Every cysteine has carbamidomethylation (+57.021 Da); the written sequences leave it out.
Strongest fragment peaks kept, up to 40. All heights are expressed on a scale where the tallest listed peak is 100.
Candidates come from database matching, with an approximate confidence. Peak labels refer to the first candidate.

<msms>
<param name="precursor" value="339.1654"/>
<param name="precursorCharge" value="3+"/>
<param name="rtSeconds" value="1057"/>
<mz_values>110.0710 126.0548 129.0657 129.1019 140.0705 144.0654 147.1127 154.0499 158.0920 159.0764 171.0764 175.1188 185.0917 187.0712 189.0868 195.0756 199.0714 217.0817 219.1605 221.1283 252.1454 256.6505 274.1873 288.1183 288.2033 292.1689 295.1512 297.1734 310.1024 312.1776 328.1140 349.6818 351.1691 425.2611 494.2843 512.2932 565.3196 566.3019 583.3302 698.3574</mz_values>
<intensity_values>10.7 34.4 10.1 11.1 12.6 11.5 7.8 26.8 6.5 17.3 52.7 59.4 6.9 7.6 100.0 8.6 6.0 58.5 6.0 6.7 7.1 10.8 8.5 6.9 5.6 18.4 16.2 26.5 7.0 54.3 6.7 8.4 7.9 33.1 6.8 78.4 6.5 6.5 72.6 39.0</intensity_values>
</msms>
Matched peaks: y1 175.1188 | y2 312.1776 | y3 425.2611 | y4 512.2932 | y4(2+) 256.6505 | y5 583.3302 | y5(2+) 292.1689 | y6 698.3574 | y6(2+) 349.6818 | b2 217.0817 | y1-17 158.0920 | y2-17 295.1512 | y4-18 494.2843 | y5-18 565.3196 | y5-17 566.3019 | b2-18 199.0714 | a2 189.0868 | internal-AS 159.0764 | internal-DA 187.0712 | internal-TDA 288.1183 | Imm-H 110.0710
First choice: SETDASLHR 0.99
Modifications: none; Elemental formula: C40H66N14O17; Explained intensity: 70%; Bonds covered: 7 of 8; Taxon: Homo sapiens; Order not shown by the fragments: S1-E2

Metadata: Species of origin: Homo sapiens. Experimental condition: clinical group: histologically normal; time: adult; material: ovary; extract: SDS-PAGE gel protein fractionation; method: gel fractionation, LTQ Orbitrap Elite; fraction: 08. The peptides result from digestion with trypsin. Peptides were fragmented with HCD.